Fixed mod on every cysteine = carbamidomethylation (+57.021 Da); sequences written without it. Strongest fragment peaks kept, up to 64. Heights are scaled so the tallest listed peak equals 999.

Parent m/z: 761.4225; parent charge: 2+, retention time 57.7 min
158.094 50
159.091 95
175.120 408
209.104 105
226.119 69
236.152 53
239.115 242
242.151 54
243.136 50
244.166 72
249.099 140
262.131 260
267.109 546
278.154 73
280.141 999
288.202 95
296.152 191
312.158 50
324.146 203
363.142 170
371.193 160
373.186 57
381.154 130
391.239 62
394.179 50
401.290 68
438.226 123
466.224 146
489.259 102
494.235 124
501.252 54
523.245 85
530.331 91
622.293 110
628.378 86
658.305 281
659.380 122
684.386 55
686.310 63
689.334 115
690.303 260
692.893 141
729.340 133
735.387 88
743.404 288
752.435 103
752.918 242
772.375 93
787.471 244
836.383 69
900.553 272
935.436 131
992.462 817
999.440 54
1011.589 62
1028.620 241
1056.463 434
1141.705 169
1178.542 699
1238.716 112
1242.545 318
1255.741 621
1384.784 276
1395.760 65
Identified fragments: 1255.74 y10+, 267.11 b2+, 175.12 y1+, 1384.78 y11+, 900.55 y7+, 787.47 y6+, 752.92 p-NH3++, 239.12 a2+, 1028.62 y8+, 363.14 b3-H2O+, 1141.71 y9+, 692.89 y11++, 249.10 b2-H2O+, 381.15 b3+, 494.24 b4+, 659.38 y5+, 1238.72 y10-NH3+, 622.29 b5+, 288.20 y2+, 530.33 y4+, 735.39 b6+, 628.38 y10++, 401.29 y3+, 1011.59 y8-NH3+, 684.39 y11-NH3++, 242.15 internal LQ, 158.09 y1-NH3+, 243.14 internal EL
Best candidate: HENLQLKEELLR - near certain, 99%
Molecular formula: C66H112N20O21 | Matched intensity: 42% | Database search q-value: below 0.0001 | Neutral mass: 1520.830 Da | Residues whose order the peaks leave open: none

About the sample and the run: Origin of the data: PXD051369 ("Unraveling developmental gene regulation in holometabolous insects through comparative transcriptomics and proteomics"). Material from Bombyx mori was analysed. Conditions of this sample: material: whole animal; time: pupa, day 3 post-pupation; stage: pupa. The digest was prepared with trypsin. Tandem mass spectra were obtained on Orbitrap Exploris 480 by means of HCD fragmentation.